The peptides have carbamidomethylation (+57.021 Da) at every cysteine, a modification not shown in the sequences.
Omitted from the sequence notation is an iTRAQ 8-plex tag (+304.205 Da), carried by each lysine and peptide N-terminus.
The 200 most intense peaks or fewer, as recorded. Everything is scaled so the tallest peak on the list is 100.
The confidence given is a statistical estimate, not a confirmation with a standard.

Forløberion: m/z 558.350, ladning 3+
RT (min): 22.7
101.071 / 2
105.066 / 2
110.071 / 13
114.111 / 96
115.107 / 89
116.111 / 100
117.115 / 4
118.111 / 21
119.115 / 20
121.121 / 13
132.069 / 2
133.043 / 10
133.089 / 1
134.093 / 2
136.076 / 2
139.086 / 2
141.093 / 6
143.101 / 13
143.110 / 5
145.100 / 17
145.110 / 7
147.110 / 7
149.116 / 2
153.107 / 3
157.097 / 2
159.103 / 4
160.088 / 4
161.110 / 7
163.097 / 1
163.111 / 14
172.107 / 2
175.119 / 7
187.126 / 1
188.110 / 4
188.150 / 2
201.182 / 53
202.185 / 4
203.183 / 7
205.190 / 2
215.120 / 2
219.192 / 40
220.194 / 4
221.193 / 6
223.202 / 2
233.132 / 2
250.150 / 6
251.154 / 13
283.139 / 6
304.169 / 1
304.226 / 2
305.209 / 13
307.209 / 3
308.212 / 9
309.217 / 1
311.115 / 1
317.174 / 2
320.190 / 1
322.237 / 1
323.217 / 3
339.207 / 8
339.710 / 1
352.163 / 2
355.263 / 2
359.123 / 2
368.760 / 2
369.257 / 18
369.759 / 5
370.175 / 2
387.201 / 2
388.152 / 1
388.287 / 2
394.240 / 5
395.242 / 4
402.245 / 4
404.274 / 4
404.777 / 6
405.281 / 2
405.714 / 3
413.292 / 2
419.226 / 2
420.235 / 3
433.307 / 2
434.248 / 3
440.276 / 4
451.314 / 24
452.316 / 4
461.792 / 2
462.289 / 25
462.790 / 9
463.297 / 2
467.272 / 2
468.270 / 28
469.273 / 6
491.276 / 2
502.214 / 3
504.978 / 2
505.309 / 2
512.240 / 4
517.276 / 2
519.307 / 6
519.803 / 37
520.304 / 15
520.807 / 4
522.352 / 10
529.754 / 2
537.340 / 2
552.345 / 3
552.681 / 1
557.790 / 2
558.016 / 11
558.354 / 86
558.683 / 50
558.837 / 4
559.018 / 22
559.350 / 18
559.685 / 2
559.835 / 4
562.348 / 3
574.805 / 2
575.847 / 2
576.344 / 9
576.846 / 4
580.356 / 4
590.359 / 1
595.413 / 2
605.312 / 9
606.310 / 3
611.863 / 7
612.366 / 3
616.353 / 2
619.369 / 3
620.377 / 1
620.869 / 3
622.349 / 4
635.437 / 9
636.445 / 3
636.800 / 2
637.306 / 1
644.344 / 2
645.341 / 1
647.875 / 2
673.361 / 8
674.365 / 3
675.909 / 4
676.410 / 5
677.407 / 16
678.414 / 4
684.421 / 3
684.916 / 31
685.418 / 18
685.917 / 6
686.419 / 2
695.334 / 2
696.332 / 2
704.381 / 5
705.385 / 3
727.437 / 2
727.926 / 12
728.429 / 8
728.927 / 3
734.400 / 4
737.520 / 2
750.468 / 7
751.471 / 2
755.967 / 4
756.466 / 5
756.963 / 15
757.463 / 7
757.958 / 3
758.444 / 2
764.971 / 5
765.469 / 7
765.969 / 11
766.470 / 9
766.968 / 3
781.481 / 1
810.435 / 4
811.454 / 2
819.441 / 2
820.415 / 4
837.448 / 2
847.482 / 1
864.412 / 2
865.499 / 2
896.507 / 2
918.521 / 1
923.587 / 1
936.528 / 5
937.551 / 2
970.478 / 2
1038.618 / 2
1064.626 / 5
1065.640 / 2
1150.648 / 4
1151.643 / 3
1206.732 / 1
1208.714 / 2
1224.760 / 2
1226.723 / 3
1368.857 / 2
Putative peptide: KADDLAK
Posterior probability: 0.99
Also possible: none
PTMs: only the fixed ones; Formula: C53[13C]21H129N18[15N]3O21; Calculated mass: 1672.0287 Da; Share of listed intensity explained: 38%; Bond coverage: 6 of 6; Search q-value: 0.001; Order taken from the database: none
Labelled peaks: {"114.11": "reporter", "115.11": "reporter", "116.11": "reporter", "117.12": "reporter", "118.11": "reporter", "119.12": "reporter", "121.12": "reporter", "305.21": "tag ion", "369.26": "b1++", "369.76": "b1++ iso1", "404.78": "b2++", "405.28": "b2++ iso1", "433.31": "y1-H2O+", "451.31": "y1+", "452.32": "y1+ iso1", "462.29": "b3++", "462.79": "b3++ iso1", "519.80": "b4++", "520.30": "b4++ iso1", "520.81": "b4++ iso2", "522.35": "y2+", "552.35": "precursor-H2O+++", "552.68": "precursor-H2O+++ iso1", "576.34": "b5++", "576.85": "b5++ iso1", "611.86": "b6++", "612.37": "b6++ iso1", "635.44": "y3+", "636.45": "y3+ iso1", "750.47": "y4+", "751.47": "y4+ iso1", "847.48": "y5-H2O+", "865.50": "y5+", "918.52": "y6-H2O+", "936.53": "y6+"}

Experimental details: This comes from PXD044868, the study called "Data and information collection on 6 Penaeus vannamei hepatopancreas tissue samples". Origin (species): Penaeus vannamei. The sample: material: hepatopancreas; treatment: white spot syndrome virus infection; time: 12 h post infection. Cleaved with trypsin. Instrument for these spectra: Q Exactive HF.